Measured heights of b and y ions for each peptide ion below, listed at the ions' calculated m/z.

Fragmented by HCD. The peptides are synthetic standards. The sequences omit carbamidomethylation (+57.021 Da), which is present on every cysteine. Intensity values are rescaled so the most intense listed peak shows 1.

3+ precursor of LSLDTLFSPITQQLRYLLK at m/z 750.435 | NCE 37
(147.113 0.43) (y1),(187.144 0.38) (y3++),(201.123 0.86) (b2),(260.197 0.36) (y2),(314.207 0.04) (b3),(373.281 0.10) (y3),(429.234 0.10) (b4),(530.282 0.09) (b5),
(581.851 0.15) (y9++),(638.393 0.05) (y10++),(643.366 0.03) (b6),(686.919 0.69) (y11++),(692.445 0.18) (y5),(730.435 0.46) (y12++),(790.435 0.06) (b7),(803.969 0.25) (y13++),
(805.529 0.22) (y6),(860.511 0.06) (y14++),(911.035 0.06) (y15++),(933.588 0.34) (y7),(968.549 0.05) (y16++),(1061.647 0.35) (y8),(1068.607 0.02) (y18++),(1087.603 0.06) (b10),
(1162.694 0.82) (y9),(1275.778 0.23) (y10),(1372.831 1.00) (y11),(1459.863 0.52) (y12),(1606.932 0.26) (y13),(1720.016 0.02) (y14)

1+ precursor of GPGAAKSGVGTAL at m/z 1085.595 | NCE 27
(155.081 0.01) (b2),(212.103 0.02) (b3),(283.140 0.11) (b4),(354.177 0.43) (b5),(482.272 0.52) (b6),(569.304 0.40) (b7),(604.330 0.03) (y7),(626.326 0.18) (b8),
(725.394 1.00) (b9),(732.425 0.31) (y8),(782.416 0.24) (b10),(803.462 0.16) (y9),(874.499 0.05) (y10),(883.463 0.41) (b11),(931.521 0.18) (y11),(954.500 0.62) (b12),
(1028.573 0.04) (y12)

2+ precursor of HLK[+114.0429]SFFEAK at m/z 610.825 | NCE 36
(147.113 0.81) (y1),(218.150 1.00) (y2),(251.150 0.77) (b2),(347.193 0.15) (y3),(437.732 0.04) (b6++),(493.288 0.23) (b3),(494.261 0.25) (y4),(580.320 0.14) (b4),
(641.329 0.10) (y5),(727.389 0.16) (b5),(728.361 0.27) (y6),(874.457 0.32) (b6),(970.499 0.36) (y7),(1003.500 0.30) (b7),(1074.537 0.11) (b8),(1083.583 0.21) (y8)

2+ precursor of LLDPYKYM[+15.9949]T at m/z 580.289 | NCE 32
(120.066 0.14) (y1),(227.175 0.46) (b2),(267.101 0.05) (y2),(342.202 0.26) (b3),(409.691 0.34) (y6++),(430.164 0.11) (y3),(467.205 0.03) (y7++),(558.259 0.30) (y4),
(721.323 0.22) (y5),(818.375 1.00) (y6),(893.477 0.02) (b7),(933.402 0.39) (y7),(1046.486 0.05) (y8)